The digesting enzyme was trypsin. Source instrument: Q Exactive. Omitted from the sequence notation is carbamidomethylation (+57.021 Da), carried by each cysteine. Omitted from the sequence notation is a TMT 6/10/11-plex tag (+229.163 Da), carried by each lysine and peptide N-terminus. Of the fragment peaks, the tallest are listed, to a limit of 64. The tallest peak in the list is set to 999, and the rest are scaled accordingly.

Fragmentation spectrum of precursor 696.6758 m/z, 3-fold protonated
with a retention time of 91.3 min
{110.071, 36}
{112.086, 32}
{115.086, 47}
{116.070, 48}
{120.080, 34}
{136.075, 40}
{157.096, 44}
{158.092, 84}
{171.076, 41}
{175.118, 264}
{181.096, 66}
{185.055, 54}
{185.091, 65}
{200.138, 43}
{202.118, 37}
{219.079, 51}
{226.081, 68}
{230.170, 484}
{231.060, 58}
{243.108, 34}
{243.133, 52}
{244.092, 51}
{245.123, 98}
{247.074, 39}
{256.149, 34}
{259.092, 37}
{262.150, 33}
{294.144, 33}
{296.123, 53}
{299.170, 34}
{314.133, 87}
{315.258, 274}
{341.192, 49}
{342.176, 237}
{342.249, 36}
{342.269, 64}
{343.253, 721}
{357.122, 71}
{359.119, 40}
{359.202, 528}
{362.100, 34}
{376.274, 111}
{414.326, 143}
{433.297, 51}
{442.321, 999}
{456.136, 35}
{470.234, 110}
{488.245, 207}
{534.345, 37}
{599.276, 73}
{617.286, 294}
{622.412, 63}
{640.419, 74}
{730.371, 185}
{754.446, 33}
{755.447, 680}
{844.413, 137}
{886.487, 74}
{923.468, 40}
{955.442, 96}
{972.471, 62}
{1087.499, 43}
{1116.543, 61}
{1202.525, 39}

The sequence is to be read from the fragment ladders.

The precursor at m/z 696.6758 with charge 3+ has a neutral mass of 2087.006 Da.

y series, C-terminal end first, starting from the mass of water plus a proton (19.018):
y1 175.118: +156.100 = R
y2 262.150: +87.032 = S
y3 359.202: +97.052 = P
y4 488.245: +129.043 = E
y5 617.286: +129.041 = E
y6 730.371: +113.085 = L/I
y7 844.413: +114.042 = N
y8 972.471: +128.058 = Q
y9 1087.499: +115.028 = D
y10 1202.525: +115.026 = a gap consistent with D
MH+ - last y ion: 885.49 = a stretch that the mass alone does not identify

b ions, from the N-terminus, starting at a proton (1.007):
b1 343.253: +342.246 = L/I with the terminal +229.16
b2 442.321: +99.068 = V
b4 640.419: +198.098 = a gap (could be P + T, in either order)
b5 755.447: +115.028 = D
b6 886.487: +131.040 = M
b8 1116.543: +230.056 = a gap consistent with D + D

Result: LV[198.098]DM[115.026]DQNLEEPSR, incomplete where a mass is shown. L = Leu or Ile.

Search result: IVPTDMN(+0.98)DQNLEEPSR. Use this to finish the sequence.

198.098 Da is PT, whose residues add up to 198.100.
115.026 Da is N(+0.98), whose residues add up to 115.027.
Its calculated mass is 2087.004 Da, and the precursor gives 2087.006.

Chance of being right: 99%
Ion assignments: y1 = 175.12, y2 = 262.15, y3 = 359.20, y4 = 488.25, y5 = 617.29, y6 = 730.37, y7 = 844.41, y8 = 972.47, y9 = 1087.50, y10 = 1202.53, b1 = 343.25, b2 = 442.32, b4 = 640.42, b5 = 755.45, b6 = 886.49, b8 = 1116.54, y1-17 = 158.09, y2-17 = 245.12, y3-18 = 341.19, y3-17 = 342.18, y4-18 = 470.23, y5-18 = 599.28, y8-17 = 955.44, b4-18 = 622.41, a1 = 315.26, a2 = 414.33, PS-28 internal = 157.10, PS internal = 185.09, DM-28 internal = 219.08, N(+0.98)D internal = 231.06, QN internal = 243.11, LE internal = 243.13, DQ internal = 244.09, DM internal = 247.07, EE internal = 259.09, PTD-18 internal = 296.12, PTD internal = 314.13, N(+0.98)DQ internal = 359.12, DMN(+0.98) internal = 362.10, R-17 immonium = 112.09, cleaved tag = 230.17